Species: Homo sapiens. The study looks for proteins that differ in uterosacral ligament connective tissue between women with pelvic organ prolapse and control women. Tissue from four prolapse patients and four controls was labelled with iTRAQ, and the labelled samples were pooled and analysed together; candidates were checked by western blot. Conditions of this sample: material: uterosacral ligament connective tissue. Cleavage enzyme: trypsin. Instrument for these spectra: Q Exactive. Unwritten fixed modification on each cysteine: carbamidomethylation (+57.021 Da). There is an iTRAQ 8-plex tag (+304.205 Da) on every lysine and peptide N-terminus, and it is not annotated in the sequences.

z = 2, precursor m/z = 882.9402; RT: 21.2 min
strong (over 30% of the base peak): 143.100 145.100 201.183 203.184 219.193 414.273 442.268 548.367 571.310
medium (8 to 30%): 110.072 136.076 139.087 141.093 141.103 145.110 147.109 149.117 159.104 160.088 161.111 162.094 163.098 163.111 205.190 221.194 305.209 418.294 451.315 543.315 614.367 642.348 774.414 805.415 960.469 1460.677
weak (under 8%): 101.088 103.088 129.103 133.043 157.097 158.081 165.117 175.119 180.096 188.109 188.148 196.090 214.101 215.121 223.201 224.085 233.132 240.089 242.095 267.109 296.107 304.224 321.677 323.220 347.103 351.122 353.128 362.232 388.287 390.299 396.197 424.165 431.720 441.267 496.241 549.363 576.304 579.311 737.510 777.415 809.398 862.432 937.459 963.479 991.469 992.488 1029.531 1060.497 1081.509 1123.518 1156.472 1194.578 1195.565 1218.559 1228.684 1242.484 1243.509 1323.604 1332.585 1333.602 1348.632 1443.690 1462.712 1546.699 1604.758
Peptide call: HEAYGECYK - high, 99%
Modifications: only the fixed ones; Chemical formula: C64[13C]14H117N19[15N]2O23S; Error: -5.9 ppm; Share of listed intensity explained: 28%; Protein's organism: Homo sapiens; Residues the ladder does not order: C7-Y8
Interpreted peaks: 110.07 is imm H | 133.04 is imm C(cam) | 136.08 is imm Y | 305.21 is tag ion | 414.27 is a1 | 431.72 is b5^2 | 442.27 is b1 | 451.32 is y1 | 496.24 is b6^2 | 543.32 is a2 | 571.31 is b2 | 642.35 is b3 | 774.41 is y3 | 777.42 is a4 | 805.42 is b4 | 862.43 is b5 | 960.47 is y5 | 963.48 is a6 | 991.47 is b6 | 1123.52 is y6 | 1194.58 is y7 | 1323.60 is y8